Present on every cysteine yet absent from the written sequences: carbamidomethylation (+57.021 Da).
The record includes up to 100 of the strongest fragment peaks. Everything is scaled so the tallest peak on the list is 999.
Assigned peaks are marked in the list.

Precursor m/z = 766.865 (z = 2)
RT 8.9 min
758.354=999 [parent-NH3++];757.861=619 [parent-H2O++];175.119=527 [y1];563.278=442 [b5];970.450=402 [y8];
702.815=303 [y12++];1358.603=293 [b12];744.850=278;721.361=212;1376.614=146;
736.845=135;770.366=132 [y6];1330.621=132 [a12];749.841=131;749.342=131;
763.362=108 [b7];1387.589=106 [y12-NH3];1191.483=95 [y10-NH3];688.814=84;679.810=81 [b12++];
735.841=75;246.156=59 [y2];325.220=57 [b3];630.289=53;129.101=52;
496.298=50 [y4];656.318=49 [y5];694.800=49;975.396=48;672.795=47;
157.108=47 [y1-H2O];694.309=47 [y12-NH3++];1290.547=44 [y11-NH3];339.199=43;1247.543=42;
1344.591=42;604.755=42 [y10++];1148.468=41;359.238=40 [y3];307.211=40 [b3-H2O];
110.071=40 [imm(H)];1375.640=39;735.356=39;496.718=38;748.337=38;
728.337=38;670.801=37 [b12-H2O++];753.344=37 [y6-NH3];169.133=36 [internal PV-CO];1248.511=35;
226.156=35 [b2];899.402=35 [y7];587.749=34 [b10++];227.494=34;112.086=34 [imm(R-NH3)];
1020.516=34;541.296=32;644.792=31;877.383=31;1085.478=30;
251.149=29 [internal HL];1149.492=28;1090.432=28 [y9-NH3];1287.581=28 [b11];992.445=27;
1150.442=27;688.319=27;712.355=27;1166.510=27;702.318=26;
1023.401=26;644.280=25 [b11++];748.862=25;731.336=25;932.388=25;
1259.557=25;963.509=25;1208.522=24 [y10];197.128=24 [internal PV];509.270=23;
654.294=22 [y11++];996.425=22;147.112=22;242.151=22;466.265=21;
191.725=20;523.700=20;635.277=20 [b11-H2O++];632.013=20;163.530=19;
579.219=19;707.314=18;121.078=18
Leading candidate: KPVTDAENCHLAR + a sodium ion in place of a proton (+21.982 Da) (site open) 0.90
Protein match: Serotransferrin (TF, Q29443)
Position in protein: 595-607

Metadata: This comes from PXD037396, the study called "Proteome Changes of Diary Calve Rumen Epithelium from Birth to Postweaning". Organism of origin: Bos taurus. Experimental condition: strain: Holstein; material: rumen epithelium. Enzymatic digestion was performed using trypsin. Fragmentation by HCD; spectra measured on Q Exactive HF.